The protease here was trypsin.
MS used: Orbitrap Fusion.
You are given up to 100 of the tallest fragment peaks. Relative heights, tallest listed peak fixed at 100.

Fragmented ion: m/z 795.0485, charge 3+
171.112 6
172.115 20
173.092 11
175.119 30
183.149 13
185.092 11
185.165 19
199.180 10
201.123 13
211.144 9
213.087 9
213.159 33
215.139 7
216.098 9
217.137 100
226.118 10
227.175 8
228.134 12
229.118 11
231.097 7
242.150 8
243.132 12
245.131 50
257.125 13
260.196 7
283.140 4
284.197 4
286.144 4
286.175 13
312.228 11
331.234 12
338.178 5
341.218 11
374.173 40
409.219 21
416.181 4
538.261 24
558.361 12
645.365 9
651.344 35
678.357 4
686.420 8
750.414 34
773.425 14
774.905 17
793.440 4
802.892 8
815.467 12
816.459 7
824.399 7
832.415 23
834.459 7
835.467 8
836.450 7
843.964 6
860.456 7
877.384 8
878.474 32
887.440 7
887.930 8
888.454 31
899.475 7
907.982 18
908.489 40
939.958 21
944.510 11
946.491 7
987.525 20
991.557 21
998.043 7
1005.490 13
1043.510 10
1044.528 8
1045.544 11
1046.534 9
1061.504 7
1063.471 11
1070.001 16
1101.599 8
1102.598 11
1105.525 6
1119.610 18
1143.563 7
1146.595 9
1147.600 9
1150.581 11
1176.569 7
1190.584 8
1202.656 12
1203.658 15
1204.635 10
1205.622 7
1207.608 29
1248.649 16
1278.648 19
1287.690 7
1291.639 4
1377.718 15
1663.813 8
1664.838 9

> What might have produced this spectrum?
MLEMSQN(+0.98)GDKEQLQVLEAYR
Estimated confidence: 99%

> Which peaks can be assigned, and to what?
a(2) = 217.137; b(2) = 245.131; b(3) = 374.173; y(5) = 651.344; y(6) = 750.414; internal VL = 213.159; y(7) = 878.474; y(1) = 175.119; y(4) = 538.261; y(14)^2 = 832.415; y(3) = 409.219; y(8) = 991.557; y(16)^2 = 939.958; internal VL-28 = 185.165; y(9) = 1119.610; y(13)^2 = 774.905; y(18)^2 = 1070.001; y(10) = 1248.649; y(17)^2 = 1005.490; internal LE = 243.132; internal QV = 228.134; y(9)-17 = 1102.598; internal LQV = 341.218; internal SQ = 216.098; y(9)-18 = 1101.599; internal QL = 242.150; y(15)-17^2 = 887.930; y(14) = 1663.813; y(18)-17^2 = 1061.504; y(15)-18^2 = 887.440; internal LE-28 = 215.139; y(7)-18 = 860.456; y(2) = 338.178

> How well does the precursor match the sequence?
The calculated m/z comes out at 795.0471, for an error of +1.7 ppm.

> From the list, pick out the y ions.
y1, y2, y3, y4, y5, y6, y7, y8, y9, y10, y13, y14, y16, y17 and y18.